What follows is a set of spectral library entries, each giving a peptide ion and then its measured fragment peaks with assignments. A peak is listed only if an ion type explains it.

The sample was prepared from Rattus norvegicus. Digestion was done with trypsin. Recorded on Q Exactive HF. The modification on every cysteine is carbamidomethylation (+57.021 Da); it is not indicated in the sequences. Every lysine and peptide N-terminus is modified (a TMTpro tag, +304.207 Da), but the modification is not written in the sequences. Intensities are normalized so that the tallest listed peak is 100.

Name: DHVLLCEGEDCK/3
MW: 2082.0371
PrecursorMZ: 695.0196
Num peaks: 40
110.071 7 imm. H
187.071 2 internal EG
262.086 3 internal CE-CO
274.122 3 internal LC
290.080 5 internal CE
305.214 4 cleaved tag
347.102 4 internal CEG
387.206 1 internal LLC
420.241 14 b1+
451.320 18 y1+
476.145 1 internal CEGE
529.305 12 a2+
539.289 1 b2-H2O+
557.300 100 b2+
611.350 22 y2+
628.374 15 a3+
638.357 2 b3-H2O+
656.368 85 b3+
726.377 21 y3+
741.457 7 a4+
751.442 2 b4-H2O+
769.452 59 b4+
837.409 2 y4-H2O+
854.539 5 a5+
855.419 7 y4+
882.536 20 b5+
894.430 3 y5-H2O+
912.441 24 y5+
1014.571 4 a6+
1023.473 6 y6-H2O+
1041.484 11 y6+
1042.568 5 b6+
1143.614 1 a7+
1171.611 3 b7+
1183.504 2 y7-H2O+
1184.491 2 y7-NH3+
1201.515 14 y7+
1228.631 3 b8+
1314.599 5 y8+
1427.685 2 y9+
Probability correct: 99%